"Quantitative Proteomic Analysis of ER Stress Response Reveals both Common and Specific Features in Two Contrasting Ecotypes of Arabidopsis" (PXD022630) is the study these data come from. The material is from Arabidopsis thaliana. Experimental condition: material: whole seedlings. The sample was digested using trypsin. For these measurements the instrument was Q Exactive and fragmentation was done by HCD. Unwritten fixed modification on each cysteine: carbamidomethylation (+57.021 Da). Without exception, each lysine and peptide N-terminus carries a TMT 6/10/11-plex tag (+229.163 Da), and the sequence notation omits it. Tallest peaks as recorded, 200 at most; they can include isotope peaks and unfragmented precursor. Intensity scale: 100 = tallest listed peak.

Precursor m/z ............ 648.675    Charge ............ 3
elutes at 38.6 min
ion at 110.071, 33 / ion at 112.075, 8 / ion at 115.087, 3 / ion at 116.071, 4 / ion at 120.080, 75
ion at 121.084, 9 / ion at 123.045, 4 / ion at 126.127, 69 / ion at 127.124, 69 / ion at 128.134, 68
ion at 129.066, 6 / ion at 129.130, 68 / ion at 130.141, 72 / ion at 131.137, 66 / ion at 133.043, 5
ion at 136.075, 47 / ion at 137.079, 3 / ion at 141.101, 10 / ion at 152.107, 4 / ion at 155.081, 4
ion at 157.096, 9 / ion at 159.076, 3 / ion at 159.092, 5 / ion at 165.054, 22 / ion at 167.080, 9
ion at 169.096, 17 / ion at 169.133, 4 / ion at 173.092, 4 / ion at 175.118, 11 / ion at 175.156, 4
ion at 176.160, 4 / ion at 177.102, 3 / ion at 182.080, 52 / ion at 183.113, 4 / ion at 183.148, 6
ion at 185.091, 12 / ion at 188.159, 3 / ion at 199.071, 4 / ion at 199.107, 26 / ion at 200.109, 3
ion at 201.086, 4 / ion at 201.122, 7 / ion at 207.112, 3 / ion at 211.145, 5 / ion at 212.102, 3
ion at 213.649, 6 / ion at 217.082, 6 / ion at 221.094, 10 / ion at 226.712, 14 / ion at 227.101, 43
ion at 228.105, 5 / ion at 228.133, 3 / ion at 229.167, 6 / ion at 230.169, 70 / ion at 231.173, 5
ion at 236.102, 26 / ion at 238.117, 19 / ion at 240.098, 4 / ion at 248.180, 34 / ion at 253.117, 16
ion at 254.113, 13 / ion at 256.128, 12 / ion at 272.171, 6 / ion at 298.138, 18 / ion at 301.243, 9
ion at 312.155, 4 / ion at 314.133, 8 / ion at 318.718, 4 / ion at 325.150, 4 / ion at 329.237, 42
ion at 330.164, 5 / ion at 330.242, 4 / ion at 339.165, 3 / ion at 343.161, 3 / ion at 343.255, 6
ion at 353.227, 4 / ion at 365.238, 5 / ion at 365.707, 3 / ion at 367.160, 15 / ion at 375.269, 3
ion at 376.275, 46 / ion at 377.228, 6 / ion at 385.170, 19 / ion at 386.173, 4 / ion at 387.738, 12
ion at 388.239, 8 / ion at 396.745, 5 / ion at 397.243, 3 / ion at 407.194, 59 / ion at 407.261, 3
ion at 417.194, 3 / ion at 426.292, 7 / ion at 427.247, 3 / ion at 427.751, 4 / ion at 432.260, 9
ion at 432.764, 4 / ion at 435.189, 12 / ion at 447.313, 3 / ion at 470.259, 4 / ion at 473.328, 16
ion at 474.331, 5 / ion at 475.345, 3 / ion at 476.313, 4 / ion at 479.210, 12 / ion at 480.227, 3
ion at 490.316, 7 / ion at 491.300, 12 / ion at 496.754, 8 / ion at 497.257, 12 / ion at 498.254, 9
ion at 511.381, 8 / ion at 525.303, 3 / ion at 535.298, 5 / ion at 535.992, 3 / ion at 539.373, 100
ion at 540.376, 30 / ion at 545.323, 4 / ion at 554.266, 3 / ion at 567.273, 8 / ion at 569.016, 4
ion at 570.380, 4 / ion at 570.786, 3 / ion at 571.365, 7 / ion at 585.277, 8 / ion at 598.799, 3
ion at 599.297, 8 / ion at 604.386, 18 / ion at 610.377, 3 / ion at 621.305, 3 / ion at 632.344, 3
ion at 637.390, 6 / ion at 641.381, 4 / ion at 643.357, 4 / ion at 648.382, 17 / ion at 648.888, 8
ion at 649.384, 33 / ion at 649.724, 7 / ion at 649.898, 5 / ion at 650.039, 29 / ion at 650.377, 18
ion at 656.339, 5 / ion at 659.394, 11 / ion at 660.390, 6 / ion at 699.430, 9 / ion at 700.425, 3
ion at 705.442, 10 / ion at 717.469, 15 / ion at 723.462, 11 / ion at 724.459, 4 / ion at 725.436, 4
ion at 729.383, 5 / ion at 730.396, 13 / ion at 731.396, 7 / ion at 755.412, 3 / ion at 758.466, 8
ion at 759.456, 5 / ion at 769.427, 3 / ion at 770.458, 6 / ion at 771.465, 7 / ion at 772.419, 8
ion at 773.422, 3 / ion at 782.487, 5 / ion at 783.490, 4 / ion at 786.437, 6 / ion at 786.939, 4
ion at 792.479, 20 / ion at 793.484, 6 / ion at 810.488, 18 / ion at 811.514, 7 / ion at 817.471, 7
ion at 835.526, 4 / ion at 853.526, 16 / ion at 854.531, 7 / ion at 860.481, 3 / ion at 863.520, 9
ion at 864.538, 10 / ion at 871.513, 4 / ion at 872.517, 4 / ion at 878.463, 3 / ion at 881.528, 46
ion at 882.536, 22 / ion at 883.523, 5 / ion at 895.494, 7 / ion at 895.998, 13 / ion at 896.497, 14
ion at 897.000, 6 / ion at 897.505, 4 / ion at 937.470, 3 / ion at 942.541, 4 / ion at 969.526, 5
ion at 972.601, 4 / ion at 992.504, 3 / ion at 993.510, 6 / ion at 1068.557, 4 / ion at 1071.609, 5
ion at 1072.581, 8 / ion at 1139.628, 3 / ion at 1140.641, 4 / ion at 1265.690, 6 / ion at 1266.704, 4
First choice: VPLPSSAPASELSPEAY, probability 99%
Calculated monoisotopic mass: 1943.0091 Da | Cleavages seen: 10 of 16 | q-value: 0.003 | Measured neutral mass: 1943.003 Da | Specificity: one end was not made by the enzyme
Peak annotations: 126.127 [reporter ion], 127.124 [reporter ion], 128.134 [reporter ion], 129.130 [reporter ion], 130.141 [reporter ion], 131.137 [reporter ion], 136.075 [Y immonium], 137.079 [Y immonium 13C], 182.080 [y1], 230.169 [whole tag], 231.173 [whole tag 13C], 238.117 [internal-SAP-18], 253.117 [y2], 256.128 [internal-SAP], 298.138 [internal-PEA], 301.243 [a1], 312.155 [internal-SEL-18], 314.133 [internal-SPE], 329.237 [b1], 330.164 [internal-SEL], 330.242 [b1 13C], 343.161 [internal-PSSA], 385.170 [internal-PASE], 386.173 [internal-PASE 13C], 417.194 [internal-SELS], 426.292 [b2], 479.210 [y4], 498.254 [internal-PASEL], 511.381 [a3], 539.373 [b3], 540.376 [b3 13C], 585.277 [internal-PASELS], 705.442 [b5-18], 723.462 [b5], 724.459 [b5 13C], 782.487 [a6], 783.490 [a6 13C], 792.479 [b6-18], 793.484 [b6-18 13C], 810.488 [b6], 853.526 [a7], 854.531 [a7 13C], 863.520 [b7-18], 864.538 [b7-18 13C], 881.528 [b7], 882.536 [b7 13C], 1265.690 [b11], 1266.704 [b11 13C]